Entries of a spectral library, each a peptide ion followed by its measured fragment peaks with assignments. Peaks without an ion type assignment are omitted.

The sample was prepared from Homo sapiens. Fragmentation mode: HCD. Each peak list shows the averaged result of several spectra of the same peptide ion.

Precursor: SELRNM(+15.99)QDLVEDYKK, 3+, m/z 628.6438
129.102 : 672 = y1-18
130.086 : 130 = y1-17
136.075 : 267 = immonium Y
147.112 : 192 = y1
189.086 : 999 = a2
199.071 : 41 = b2-18
217.081 : 614 = b2
275.207 : 127 = y2
292.165 : 134 = YK internal
438.270 : 222 = y3
553.296 : 93 = y4
682.339 : 179 = y5
781.399 : 262 = y6
894.493 : 166 = y7
1009.513 : 46 = y8
1120.552 : 140 = y9-17
Match confidence: 99%